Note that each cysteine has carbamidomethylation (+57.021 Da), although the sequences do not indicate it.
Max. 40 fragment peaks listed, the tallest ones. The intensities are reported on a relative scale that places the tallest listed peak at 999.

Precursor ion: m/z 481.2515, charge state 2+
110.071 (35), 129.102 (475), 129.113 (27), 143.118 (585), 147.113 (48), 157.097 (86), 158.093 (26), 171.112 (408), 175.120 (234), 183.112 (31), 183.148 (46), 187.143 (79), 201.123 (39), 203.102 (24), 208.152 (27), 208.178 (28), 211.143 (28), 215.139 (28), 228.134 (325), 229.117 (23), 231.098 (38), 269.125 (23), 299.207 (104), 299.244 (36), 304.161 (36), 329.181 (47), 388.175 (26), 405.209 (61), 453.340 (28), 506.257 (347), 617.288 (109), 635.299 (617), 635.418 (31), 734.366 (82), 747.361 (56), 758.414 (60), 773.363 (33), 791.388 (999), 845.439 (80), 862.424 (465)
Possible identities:
#1 VAGVETTER, 99%
Modified residues: none
Monoisotopic mass: 960.4876 Da
Share of listed intensity explained: 85%
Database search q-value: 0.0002
Precursor neutral mass: 960.488 Da
Residues whose order the peaks leave open: none
What each peak is: {"y1": 175.12, "y2": 304.16, "y3": 405.21, "y4": 506.26, "y5": 635.30, "y6": 734.37, "y7": 791.39, "y8": 862.42, "b2": 171.11, "b3": 228.13, "y1-NH3": 158.09, "y5-H2O": 617.29, "a2": 143.12, "int. GV-CO": 129.10, "int. GV": 157.10, "int. VE-CO": 201.12, "int. TT": 203.10, "int. VE": 229.12, "int. ET": 231.10, "imm. R": 129.11}

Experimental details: Proteins were proteolysed with trypsin. Instrument: Q Exactive, HCD.